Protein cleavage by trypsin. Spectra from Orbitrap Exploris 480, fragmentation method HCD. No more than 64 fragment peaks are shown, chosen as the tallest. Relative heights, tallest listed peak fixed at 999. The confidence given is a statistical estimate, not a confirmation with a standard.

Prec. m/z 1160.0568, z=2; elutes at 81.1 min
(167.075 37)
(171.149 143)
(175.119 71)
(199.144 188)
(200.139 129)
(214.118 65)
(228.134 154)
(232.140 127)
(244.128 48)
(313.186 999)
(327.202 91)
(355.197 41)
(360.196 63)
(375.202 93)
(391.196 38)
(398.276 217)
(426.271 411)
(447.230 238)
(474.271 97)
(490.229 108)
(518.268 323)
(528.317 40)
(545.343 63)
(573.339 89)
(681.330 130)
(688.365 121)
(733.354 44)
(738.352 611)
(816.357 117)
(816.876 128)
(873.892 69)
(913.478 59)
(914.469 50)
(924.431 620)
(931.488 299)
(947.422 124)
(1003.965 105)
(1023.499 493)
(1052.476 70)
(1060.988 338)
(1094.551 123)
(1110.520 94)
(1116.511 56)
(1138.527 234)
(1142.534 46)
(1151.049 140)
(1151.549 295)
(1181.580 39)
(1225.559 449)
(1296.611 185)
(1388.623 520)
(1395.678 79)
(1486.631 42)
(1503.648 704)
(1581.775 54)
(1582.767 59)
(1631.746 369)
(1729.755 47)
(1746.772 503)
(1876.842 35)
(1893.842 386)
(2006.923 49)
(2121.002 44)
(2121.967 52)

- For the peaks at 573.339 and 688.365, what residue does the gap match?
  The two peaks differ by 115.026; this matches aspartate (D), residue mass 115.027.

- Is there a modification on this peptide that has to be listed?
  No.

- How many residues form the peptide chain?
  A total of 20 residues.

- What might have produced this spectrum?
  VVNLFDKDYSDVWGYASQGR (very strong)

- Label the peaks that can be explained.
  175.119 is y1; 232.140 is y2; 360.196 is y3; 447.230 is y4; 518.268 is y5; 681.330 is y6; 738.352 is y7; 924.431 is y8; 1023.499 is y9; 1138.527 is y10; 1225.559 is y11; 1388.623 is y12; 1503.648 is y13; 1631.746 is y14; 1746.772 is y15; 873.892 is y15²⁺; 1893.842 is y16; 947.422 is y16²⁺; 2006.923 is y17; 1003.965 is y17²⁺; 1060.988 is y18²⁺; 1110.520 is y19²⁺; 199.144 is b2; 313.186 is b3; 426.271 is b4; 573.339 is b5; 688.365 is b6; 931.488 is b8; 1094.551 is b9; 1181.580 is b10; 1296.611 is b11; 1395.678 is b12; 1486.631 is y13-NH3; 1729.755 is y15-NH3; 1052.476 is y18-NH3²⁺; 913.478 is b8-H2O; 914.469 is b8-NH3; 171.149 is a2; 398.276 is a4; 545.343 is a5; 1151.049 is precursor-H2O²⁺; 1151.549 is precursor-NH3²⁺; 200.139 is int. NL-CO; 214.118 is int. VN; 228.134 is int. NL; 244.128 is int. DK; 327.202 is int. VNL; 375.202 is int. NLF; 391.196 is int. FDK; 474.271 is int. VNLF; 490.229 is int. NLFD

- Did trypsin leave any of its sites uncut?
  The count is 1, after K7.